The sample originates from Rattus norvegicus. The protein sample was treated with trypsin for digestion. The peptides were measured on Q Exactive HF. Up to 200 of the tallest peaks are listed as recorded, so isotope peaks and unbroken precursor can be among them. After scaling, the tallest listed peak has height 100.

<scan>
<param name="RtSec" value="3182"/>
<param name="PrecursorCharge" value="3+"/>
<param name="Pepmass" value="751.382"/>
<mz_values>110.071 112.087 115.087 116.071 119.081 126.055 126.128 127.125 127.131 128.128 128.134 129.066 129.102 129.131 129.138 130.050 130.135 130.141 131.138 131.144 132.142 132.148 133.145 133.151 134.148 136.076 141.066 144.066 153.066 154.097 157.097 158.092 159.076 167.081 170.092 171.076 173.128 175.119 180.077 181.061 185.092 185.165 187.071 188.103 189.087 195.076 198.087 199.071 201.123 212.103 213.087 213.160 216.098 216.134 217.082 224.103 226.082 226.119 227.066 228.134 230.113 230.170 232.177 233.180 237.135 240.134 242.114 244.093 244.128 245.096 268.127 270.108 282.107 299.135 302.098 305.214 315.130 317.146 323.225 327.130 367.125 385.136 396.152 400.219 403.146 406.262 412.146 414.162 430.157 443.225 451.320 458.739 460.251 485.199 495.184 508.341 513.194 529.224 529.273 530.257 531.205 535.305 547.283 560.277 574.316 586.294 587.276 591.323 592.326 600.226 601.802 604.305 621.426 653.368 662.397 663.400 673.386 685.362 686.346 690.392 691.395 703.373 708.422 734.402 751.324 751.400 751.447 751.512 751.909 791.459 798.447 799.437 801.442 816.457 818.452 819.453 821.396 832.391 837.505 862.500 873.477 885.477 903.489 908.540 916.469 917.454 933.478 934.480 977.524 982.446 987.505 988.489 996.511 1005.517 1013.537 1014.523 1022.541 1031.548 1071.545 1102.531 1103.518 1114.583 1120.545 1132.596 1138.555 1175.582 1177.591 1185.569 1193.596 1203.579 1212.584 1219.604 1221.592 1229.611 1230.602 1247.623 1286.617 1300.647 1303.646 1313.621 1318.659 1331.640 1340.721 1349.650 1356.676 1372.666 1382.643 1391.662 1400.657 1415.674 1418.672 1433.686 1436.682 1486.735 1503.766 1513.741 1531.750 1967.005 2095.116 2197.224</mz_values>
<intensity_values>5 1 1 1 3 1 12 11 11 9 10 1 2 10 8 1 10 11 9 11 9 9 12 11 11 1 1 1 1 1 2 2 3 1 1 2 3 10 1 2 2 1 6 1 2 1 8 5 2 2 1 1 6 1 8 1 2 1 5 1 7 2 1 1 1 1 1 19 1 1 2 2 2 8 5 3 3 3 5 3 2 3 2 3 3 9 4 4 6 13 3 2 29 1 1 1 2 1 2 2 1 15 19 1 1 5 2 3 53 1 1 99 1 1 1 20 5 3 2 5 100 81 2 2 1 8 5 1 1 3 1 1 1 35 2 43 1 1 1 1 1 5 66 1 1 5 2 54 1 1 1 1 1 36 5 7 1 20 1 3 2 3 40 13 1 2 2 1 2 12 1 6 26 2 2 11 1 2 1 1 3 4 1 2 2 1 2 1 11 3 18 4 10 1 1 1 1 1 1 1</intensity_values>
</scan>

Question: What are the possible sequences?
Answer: (tmtpro)-TEGVQDADTQSLVGSPSTR
Confidence: 99%

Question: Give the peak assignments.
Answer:
y1: 175.12
y4: 460.25
y5: 547.28
y6: 604.31
y7: 703.37
y8: 816.46
y9: 903.49
y10: 1031.55
y11: 1132.60
y12: 1247.62
y13: 1318.66
y14: 1433.69
b1: 406.26
b2: 535.31
b3: 592.33
b4: 691.40
b5: 819.45
b6: 934.48
b7: 1005.52
b8: 1120.55
b9: 1221.59
b10: 1349.65
b11: 1436.68
y1-17: 158.09
y4-17: 443.23
y5-18: 529.27
y5-17: 530.26
y6-18: 586.29
y6-17: 587.28
y7-18: 685.36
y7-17: 686.35
y8-18: 798.45
y8-17: 799.44
y8-17^2+: 400.22
y9-18: 885.48
y10-18: 1013.54
y10-17: 1014.52
y11-18: 1114.58
y12-18: 1229.61
y13-18: 1300.65
y14-18: 1415.67
b3-18: 574.32
b4-18: 673.39
b5-18: 801.44
b6-18: 916.47
b6-17: 917.45
b7-18: 987.51
b7-17: 988.49
b8-18: 1102.53
b8-17: 1103.52
b9-18: 1203.58
b10-18: 1331.64
b11-18: 1418.67
b12-18: 1531.75
a4: 663.40
a5: 791.46
a7: 977.52
a9: 1193.60
internal-GV-28: 129.10
internal-GV: 157.10
internal-EG-28: 159.08
internal-SP-18: 167.08
internal-ST-18: 171.08
internal-SL-28: 173.13
internal-SP: 185.09
internal-LV-28: 185.17
internal-EG: 187.07
internal-QS-28: 188.10
internal-ST: 189.09
internal-QS-18: 198.09
internal-DT-18: 199.07
internal-SL: 201.12
internal-TQ-18: 212.10
internal-LV: 213.16
internal-QS: 216.10
internal-DT: 217.08
internal-GSP-18: 224.10
internal-VGS-18: 226.12
internal-VQ: 228.13
internal-TQ: 230.11
internal-GSP: 242.11
internal-QD: 244.09
internal-VGS: 244.13
internal-TQS-18: 299.14
internal-DAD: 302.10
internal-QDA: 315.13
internal-TQS: 317.15
internal-DADT: 403.15
internal-QDAD: 430.16
immonium R-17: 112.09
cleaved tag: 305.21
tag reporter: 126.13
tag reporter: 127.13
tag reporter: 127.13
tag reporter: 128.13
tag reporter: 128.13
tag reporter: 129.13
tag reporter: 129.14
tag reporter: 130.14
tag reporter: 130.14
tag reporter: 131.14
tag reporter: 131.14
tag reporter: 132.14
tag reporter: 132.15
tag reporter: 133.15
tag reporter: 133.15
tag reporter: 134.15
internal-QD isotope: 245.10

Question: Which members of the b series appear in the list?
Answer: b1, b2, b3, b4, b5, b6, b7, b8, b9, b10 and b11.

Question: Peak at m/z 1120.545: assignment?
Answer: m/z 1120.545 corresponds to b8, i.e. the first 8 residues (TEGVQDAD), charge 1+.

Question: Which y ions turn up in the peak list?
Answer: y1, y4, y5, y6, y7, y8, y9, y10, y11, y12, y13 and y14.

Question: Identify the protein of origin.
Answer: Rho guanine nucleotide exchange factor 12 (Arhgef12, Q5BMA6), residues 327 to 345.